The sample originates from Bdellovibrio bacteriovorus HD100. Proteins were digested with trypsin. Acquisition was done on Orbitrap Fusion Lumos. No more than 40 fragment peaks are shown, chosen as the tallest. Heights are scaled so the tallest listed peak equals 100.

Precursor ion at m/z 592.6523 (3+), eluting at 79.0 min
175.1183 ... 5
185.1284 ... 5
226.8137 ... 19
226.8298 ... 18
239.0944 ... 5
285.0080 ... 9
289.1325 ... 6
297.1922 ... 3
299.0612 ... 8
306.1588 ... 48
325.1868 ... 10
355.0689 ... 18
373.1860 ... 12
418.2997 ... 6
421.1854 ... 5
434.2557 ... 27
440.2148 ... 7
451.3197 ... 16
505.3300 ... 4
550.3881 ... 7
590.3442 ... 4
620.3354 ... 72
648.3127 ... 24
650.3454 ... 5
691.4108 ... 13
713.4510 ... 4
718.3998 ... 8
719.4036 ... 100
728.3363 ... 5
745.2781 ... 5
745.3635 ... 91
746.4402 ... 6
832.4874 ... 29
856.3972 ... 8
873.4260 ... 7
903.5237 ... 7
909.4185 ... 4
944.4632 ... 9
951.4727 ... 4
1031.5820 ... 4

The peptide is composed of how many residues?
Length: 13 residues.

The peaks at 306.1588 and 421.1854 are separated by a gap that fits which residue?
Peak-to-peak difference 115.0266; matches aspartate (D), residue mass 115.0269.

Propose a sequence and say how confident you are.
(+304.21)-EWVLAQPGGLDMR
Probability: 99%
Alternative assignments: none close

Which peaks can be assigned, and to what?
719.4036 [b3], 745.3635 [y7], 620.3354 [b2], 306.1588 [y2], 832.4874 [b4], 434.2557 [b1], 648.3127 [y6], 691.4108 [a3], 373.1860 [y7²⁺], 325.1868 [int. PGGL], 944.4632 [y9], 856.3972 [y8-NH3], 903.5237 [b5], 440.2148 [int. PGGLD], 873.4260 [y8], 289.1325 [y2-NH3], 185.1284 [int. LA], 175.1183 [y1], 421.1854 [y3], 728.3363 [y7-NH3], 1031.5820 [b6]

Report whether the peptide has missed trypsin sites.
It has none.

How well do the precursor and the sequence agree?
Computed m/z 592.6526, giving -0.6 ppm error.